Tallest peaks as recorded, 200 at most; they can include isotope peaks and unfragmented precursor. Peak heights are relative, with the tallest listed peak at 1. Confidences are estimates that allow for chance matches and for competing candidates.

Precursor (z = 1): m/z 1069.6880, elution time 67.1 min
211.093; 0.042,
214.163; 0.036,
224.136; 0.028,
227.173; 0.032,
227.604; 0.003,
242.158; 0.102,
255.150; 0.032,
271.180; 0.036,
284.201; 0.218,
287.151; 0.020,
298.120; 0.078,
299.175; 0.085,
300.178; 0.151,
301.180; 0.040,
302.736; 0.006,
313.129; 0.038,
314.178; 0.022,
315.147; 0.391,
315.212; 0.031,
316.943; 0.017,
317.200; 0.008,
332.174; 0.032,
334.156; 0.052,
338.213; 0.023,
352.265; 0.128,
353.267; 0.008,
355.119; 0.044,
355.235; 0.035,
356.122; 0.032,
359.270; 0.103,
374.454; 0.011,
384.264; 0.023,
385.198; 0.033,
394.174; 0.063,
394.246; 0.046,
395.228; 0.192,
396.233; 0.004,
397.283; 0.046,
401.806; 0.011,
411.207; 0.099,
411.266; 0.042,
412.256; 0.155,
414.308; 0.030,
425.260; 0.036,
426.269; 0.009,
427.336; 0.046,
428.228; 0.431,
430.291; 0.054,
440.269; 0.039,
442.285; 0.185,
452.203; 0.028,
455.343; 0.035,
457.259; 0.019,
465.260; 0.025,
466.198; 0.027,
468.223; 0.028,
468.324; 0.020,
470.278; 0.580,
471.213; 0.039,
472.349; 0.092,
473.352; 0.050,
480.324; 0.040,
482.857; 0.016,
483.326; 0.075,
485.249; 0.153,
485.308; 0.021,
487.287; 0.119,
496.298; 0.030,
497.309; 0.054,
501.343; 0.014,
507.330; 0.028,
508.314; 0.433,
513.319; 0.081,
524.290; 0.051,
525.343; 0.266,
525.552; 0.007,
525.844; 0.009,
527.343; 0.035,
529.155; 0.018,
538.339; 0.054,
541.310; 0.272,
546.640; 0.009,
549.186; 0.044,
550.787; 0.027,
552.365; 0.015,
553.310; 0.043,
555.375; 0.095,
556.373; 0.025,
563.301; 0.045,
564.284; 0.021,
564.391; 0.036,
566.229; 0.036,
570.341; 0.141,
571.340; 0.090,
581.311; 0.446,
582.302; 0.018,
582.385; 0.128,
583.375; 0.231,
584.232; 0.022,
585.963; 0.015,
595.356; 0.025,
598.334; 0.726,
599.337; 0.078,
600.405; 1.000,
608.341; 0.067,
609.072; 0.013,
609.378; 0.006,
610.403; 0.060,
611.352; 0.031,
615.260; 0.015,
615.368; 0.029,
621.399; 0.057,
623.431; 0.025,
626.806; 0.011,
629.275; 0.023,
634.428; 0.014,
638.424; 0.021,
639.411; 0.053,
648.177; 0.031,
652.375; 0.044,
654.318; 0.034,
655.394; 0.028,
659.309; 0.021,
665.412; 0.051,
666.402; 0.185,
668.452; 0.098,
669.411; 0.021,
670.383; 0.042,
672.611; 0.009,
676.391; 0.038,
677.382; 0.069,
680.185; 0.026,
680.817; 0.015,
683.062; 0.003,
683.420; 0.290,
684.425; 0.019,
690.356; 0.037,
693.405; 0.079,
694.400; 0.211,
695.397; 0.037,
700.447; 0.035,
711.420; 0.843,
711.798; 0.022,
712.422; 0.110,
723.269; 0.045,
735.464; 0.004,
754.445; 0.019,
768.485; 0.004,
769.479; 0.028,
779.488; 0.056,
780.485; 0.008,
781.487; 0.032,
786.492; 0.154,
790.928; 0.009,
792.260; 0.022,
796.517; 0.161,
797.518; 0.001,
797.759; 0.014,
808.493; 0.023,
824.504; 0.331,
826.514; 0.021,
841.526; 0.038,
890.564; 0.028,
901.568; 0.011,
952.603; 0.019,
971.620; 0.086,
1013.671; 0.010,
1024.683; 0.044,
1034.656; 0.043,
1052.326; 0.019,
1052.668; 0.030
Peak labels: 227.173 int(LL), 284.201 b3, 287.151 int(WQ-CO), 315.147 int(WQ), 355.235 int(QII), 359.270 y3, 428.228 int(LWQ), 442.285 a4, 470.278 b4, 472.349 y4, 473.352 y4 isotope, 483.326 int(QIIK), 541.310 int(LLWQ), 570.341 a5, 571.340 a5 isotope, 581.311 b5-NH3, 583.375 y5-NH3, 598.334 b5, 599.337 b5 isotope, 600.405 y5, 683.420 a6, 684.425 a6 isotope, 693.405 b6-H2O, 694.400 b6-NH3, 695.397 b6-NH3 isotope, 711.420 b6, 712.422 b6 isotope, 786.492 y6, 796.517 a7, 797.518 a7 isotope, 824.504 b7, 952.603 b8, 1052.668 precursor-NH3
Proposed peptides:
- GLLWQIIKV	0.99
Elemental formula: C53H88N12O11 | Monoisotopic mass: 1068.6696 Da | Mass error: +10.4 ppm | Share of listed intensity explained: 55% | Bond coverage: 6 of 8 | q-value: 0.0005 | Taxon: Homo sapiens | Precursor neutral mass: 1068.681 Da

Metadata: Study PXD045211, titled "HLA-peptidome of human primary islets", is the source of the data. The biological source of the sample is Homo sapiens. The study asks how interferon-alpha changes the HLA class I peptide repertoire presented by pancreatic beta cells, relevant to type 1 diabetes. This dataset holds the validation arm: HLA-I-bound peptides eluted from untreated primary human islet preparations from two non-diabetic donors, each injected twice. Digestion: none; peptides measured without protease treatment. Note that the instrument was timsTOF SCP.